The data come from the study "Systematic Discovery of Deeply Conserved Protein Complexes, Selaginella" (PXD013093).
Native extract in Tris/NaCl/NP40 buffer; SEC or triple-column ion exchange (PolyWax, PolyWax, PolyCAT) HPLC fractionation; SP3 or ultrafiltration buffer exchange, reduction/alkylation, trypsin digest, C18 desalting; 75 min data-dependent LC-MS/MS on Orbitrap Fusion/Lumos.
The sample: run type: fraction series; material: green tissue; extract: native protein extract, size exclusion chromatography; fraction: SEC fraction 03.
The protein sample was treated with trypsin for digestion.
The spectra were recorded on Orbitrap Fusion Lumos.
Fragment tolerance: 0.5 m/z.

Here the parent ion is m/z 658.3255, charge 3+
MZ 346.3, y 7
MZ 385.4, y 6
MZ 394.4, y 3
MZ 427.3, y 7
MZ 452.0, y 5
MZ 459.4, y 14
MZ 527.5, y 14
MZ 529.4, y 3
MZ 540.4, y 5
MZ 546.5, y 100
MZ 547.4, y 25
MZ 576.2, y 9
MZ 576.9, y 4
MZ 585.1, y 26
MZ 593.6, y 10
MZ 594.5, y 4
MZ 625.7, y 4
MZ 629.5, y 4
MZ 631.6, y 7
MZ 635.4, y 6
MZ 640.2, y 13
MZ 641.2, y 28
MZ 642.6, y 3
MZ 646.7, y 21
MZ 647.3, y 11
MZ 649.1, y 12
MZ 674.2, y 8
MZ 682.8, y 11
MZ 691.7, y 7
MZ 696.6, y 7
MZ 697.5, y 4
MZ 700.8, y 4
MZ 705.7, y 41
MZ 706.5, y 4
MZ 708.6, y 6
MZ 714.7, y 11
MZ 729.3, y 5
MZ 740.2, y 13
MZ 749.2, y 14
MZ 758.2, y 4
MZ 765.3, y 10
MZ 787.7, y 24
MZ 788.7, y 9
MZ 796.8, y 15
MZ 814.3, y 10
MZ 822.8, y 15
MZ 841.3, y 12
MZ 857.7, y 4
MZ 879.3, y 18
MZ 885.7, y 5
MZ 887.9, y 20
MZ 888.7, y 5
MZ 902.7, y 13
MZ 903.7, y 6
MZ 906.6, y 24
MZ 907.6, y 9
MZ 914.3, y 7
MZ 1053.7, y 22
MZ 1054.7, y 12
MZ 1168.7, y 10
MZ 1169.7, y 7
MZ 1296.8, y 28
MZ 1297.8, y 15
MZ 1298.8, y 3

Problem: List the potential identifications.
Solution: ESIDLHDNFDQISLAQK [almost certain, 99%]

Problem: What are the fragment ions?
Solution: y3 = 346.3; y4 = 459.4; y5 = 546.5; y7 = 787.7; y7^2 = 394.4; y8 = 902.7; y8^2 = 452.0; y11^2 = 640.2; y12^2 = 708.6; y13^2 = 765.3; y14^2 = 822.8; y15^2 = 879.3; b12^2 = 714.7; b13^2 = 758.2; y5-17 = 529.4; y6-17 = 642.6; b4-18 = 427.3; b5-18 = 540.4; b8-18 = 906.6; b9-18 = 1053.7; b9-18^2 = 527.5; b10-18 = 1168.7; b10-18^2 = 585.1; b11-18^2 = 649.1; b12-18^2 = 705.7; b13-18^2 = 749.2; b15-18^2 = 841.3; y5 iso1 = 547.4; y7 iso1 = 788.7; y8 iso1 = 903.7; b8-18 iso1 = 907.6; b9-18 iso1 = 1054.7; b10-18 iso1 = 1169.7

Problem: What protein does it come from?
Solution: Clathrin heavy chain (SELMODRAFT_149750, D8RTG1), residues 1496 to 1512; it is shared, with other genes numbering 1.

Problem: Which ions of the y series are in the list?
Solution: y3, y4, y5, y7, y8, y11, y12, y13, y14 and y15.